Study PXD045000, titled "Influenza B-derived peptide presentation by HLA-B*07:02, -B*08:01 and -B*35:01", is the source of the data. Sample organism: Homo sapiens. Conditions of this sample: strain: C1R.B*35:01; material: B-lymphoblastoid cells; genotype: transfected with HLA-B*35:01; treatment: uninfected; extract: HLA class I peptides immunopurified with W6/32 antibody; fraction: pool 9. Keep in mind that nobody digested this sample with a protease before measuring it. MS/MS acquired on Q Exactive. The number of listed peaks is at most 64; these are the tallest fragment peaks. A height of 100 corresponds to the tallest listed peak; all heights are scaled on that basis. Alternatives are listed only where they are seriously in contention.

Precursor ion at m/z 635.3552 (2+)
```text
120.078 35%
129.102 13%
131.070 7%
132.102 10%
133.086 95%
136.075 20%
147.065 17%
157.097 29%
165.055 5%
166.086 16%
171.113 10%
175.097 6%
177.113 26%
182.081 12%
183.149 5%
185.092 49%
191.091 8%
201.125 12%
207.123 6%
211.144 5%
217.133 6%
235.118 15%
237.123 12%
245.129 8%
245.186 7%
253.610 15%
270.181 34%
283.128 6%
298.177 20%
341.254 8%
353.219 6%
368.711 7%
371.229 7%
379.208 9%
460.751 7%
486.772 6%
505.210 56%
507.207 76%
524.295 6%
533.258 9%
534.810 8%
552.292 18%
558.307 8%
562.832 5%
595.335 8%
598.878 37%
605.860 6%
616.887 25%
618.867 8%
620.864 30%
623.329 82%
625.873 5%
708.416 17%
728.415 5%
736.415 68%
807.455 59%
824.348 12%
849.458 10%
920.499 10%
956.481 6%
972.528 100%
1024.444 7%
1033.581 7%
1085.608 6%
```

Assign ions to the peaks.
120.078 immonium F; 157.097 a2; 166.086 y1; 185.092 b2; 237.123 y2; 270.181 a3; 298.177 b3; 379.208 LGHA internal; 460.751 b9²⁺; 486.772 y9²⁺; 524.295 b5-H2O; 552.292 PFLGH internal; 558.307 y5; 623.329 PFLGHA internal; 728.415 y7; 849.458 b8; 920.499 b9; 972.528 y9; 1033.581 b10; 1085.608 y10

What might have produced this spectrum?
SPIPFLGHAIAF (prob. 99%)

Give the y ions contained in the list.
y1, y2, y5, y7, y9 and y10.

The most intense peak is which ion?
That's y9 at m/z 972.528, in other words the last 9 residues (PFLGHAIAF), charge 1+.

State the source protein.
Lanosterol 14-alpha demethylase (CYP51A1, Q16850), residues 72 to 83.

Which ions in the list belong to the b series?
b2, b3, b8, b9 and b10.